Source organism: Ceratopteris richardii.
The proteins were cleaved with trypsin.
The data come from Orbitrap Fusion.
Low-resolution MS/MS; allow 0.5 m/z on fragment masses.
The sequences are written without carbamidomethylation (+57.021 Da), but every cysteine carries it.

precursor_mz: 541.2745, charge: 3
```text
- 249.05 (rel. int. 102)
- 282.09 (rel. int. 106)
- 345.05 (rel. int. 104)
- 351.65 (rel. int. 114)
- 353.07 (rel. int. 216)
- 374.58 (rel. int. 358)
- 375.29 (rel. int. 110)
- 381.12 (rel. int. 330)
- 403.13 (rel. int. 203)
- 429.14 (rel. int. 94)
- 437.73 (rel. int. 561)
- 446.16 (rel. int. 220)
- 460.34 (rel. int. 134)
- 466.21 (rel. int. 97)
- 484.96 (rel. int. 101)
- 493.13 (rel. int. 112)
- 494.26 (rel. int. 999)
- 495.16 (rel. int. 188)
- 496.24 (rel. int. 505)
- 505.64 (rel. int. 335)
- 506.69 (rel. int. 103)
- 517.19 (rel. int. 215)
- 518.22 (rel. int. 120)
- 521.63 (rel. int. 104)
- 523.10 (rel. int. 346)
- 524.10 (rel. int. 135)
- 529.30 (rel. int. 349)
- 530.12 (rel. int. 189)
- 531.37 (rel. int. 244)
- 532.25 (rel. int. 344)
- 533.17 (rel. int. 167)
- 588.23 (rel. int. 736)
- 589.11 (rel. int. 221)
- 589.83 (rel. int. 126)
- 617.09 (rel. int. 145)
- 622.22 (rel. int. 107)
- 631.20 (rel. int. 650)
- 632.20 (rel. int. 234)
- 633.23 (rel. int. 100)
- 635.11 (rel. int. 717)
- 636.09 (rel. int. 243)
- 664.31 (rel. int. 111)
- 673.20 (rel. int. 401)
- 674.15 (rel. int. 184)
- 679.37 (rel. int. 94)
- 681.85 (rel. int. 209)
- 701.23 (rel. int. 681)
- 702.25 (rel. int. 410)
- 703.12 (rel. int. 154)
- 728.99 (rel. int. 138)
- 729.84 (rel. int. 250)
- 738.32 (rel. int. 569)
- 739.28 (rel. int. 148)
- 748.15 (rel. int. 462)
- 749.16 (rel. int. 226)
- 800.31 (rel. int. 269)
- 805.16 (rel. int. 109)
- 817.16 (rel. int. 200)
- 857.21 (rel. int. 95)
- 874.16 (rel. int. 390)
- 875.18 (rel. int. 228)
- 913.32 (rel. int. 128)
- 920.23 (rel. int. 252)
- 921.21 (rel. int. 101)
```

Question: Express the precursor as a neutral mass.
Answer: Result 1620.802 Da; calc: (m/z − 1.00728) × 3.

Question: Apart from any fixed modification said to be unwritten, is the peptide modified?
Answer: Nope.

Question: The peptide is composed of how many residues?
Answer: It has 16 residues.

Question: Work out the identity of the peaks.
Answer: 446.16 y4 | 517.19 y5 | 631.20 y6 | 702.25 y7 | 351.65 y7++ | 817.16 y8 | 874.16 y9 | 437.73 y9++ | 494.26 y10++ | 673.20 y14++ | 729.84 y15++ | 493.13 b4 | 635.11 b6 | 748.15 b7 | 805.16 b8 | 403.13 b8++ | 920.23 b9 | 496.24 b10++ | 681.85 b14++ | 738.32 b15++ | 617.09 b6-H2O | 249.05 a2 | 632.20 y6 iso1 | 636.09 b6 iso1 | 703.12 y7 iso1 | 749.16 b7 iso1 | 875.18 y9 iso1 | 921.21 b9 iso1

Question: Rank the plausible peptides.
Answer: YLSEAALGDANADAIK
Confidence: 99%

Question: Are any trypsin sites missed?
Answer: Zero missed sites.

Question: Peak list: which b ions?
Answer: b4, b6, b7, b8, b9, b10, b14 and b15.

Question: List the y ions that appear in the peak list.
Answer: y4, y5, y6, y7, y8, y9, y10, y14 and y15.

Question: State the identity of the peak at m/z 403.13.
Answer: m/z 403.13 = b8++; the first 8 residues (YLSEAALG), charge 2+.